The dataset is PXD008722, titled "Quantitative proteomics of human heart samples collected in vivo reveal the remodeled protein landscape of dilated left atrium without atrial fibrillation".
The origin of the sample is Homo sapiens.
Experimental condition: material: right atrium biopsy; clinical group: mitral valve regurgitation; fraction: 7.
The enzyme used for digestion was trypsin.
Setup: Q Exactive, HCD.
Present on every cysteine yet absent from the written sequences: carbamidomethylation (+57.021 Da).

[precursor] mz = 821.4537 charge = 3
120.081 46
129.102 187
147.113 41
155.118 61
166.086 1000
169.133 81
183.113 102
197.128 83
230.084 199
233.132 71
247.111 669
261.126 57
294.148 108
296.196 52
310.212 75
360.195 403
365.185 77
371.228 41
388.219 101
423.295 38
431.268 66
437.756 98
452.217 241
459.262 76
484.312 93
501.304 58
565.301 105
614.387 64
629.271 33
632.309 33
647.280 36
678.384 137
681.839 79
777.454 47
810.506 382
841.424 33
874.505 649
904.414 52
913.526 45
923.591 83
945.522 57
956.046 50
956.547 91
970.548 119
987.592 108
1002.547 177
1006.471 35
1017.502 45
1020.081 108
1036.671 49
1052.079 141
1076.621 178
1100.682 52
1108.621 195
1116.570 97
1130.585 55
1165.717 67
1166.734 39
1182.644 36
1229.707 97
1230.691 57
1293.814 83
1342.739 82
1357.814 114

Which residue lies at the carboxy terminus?
Residue: lysine (K).

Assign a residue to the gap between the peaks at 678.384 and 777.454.
The two peaks differ by 99.070; this matches valine (V), residue mass 99.068.

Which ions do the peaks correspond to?
y1 at 147.113 | y2 at 294.148 | y3 at 365.185 | y4 at 452.217 | y5 at 565.301 | y6 at 678.384 | y7 at 777.454 | y8 at 874.505 | y8^2+ at 437.756 | y9 at 987.592 | y10 at 1100.682 | y11 at 1229.707 | y12 at 1357.814 | y17^2+ at 945.522 | y18^2+ at 1002.547 | y19^2+ at 1052.079 | y20^2+ at 1108.621 | b2 at 247.111 | b3 at 360.195 | b4 at 459.262 | b9 at 1006.471 | b12^2+ at 681.839 | y1-H2O at 129.102 | y4-CH4SO at 388.219 | y5-CH4SO at 501.304 | y6-CH4SO at 614.387 | y8-CH4SO at 810.506 | y9-CH4SO at 923.591 | y10-CH4SO at 1036.671 | y11-CH4SO at 1165.717 | y12-CH4SO at 1293.814 | y17-CH4SO^2+ at 913.526 | y18-CH4SO^2+ at 970.548 | y19-CH4SO^2+ at 1020.081 | y20-CH4SO^2+ at 1076.621 | b2-CH4SO at 183.113 | b3-CH4SO at 296.196 | b8-CH4SO at 841.424 | a4 at 431.268 | internal-PV-CO at 169.133 | internal-PV at 197.128 | internal-M[+15.9949]L-CO at 233.132 | internal-M[+15.9949]L at 261.126 | internal-LPV at 310.212 | internal-KEL at 371.228 | internal-LLPV at 423.295 | internal-KELL at 484.312

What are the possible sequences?
VM[+15.9949]LVNSMNTVKELLPVLISAM[+15.9949]K
Conf.: almost certain

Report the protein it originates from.
Vinculin (VCL, P18206), residues 189 to 210.

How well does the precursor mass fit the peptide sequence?
Taking 821.4525 as the calculated m/z, the error equals +1.4 ppm.